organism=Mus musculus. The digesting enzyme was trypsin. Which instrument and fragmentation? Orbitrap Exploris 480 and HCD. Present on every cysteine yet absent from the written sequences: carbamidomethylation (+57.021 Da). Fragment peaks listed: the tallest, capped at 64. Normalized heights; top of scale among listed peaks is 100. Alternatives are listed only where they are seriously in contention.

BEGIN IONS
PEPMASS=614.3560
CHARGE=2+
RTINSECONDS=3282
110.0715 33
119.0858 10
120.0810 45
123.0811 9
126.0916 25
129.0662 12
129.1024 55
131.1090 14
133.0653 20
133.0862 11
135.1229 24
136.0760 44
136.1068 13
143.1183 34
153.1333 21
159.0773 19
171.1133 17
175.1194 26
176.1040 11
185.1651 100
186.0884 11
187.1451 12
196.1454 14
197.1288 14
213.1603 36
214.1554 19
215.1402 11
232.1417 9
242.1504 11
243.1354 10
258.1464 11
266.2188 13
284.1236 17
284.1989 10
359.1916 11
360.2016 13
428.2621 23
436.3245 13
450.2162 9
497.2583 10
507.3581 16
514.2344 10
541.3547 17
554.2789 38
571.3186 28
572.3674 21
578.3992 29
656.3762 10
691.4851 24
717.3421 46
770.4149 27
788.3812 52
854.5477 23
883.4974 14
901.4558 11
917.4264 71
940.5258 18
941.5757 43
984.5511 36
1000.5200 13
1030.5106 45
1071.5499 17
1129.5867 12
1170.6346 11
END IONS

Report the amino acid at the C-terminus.
Lysine, symbol K.

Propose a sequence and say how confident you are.
1. TGQSYLAAGLLK[Label:13C(6)] (confidence 99%)

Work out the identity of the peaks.
136.08 is Imm-Y, 941.58 is y9, 578.40 is y6, 691.49 is y7, 135.12 is y1-H2O, 854.55 is y8, 153.13 is y1, 159.08 is b2, 507.36 is y5, 266.22 is y2, 136.11 is y1-NH3, 436.32 is y4